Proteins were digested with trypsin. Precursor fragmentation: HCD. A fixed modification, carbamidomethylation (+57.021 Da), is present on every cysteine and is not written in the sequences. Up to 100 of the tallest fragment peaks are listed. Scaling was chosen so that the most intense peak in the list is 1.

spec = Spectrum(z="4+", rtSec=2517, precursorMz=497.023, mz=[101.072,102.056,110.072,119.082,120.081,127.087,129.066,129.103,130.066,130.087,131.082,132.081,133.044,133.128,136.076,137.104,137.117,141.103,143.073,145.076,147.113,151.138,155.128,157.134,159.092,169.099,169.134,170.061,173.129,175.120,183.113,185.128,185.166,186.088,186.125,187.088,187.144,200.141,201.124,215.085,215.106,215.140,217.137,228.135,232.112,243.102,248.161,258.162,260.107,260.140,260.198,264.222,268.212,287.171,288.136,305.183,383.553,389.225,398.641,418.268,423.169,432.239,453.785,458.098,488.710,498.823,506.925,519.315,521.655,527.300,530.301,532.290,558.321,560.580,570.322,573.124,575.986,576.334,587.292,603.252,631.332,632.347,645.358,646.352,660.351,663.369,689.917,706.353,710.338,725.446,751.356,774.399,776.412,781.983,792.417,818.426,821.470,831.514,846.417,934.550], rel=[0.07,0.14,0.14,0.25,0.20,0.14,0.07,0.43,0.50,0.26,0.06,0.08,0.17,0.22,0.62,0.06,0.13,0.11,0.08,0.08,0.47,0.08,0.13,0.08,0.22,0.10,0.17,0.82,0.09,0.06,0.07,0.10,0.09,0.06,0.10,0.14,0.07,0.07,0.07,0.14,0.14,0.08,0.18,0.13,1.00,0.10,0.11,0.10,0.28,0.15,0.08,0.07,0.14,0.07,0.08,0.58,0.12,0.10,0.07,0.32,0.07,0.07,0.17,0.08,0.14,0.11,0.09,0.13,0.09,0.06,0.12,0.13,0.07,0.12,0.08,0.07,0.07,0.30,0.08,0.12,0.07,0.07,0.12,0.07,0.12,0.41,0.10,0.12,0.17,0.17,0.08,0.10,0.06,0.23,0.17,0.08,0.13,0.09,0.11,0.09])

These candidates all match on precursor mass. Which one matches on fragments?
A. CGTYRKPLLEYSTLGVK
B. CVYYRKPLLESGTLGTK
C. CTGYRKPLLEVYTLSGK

B, which is CVYYRKPLLESGTLGTK.

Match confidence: 0.99
Ions assigned:
102.06  Imm-E
129.10  y1-H2O+
130.09  y1-NH3+
133.04  a1+
136.08  Imm-Y
147.11  y1+
201.12  y4-NH3++
232.11  a2+
248.16  y2+
260.11  b2+
287.17  y3-H2O+
305.18  y3+
418.27  y4+
423.17  b3+
519.32  y5+
558.32  y11++
575.99  y15+++
576.33  y6+
645.36  y7-H2O+
663.37  y7+
774.40  y8-H2O+
792.42  y8+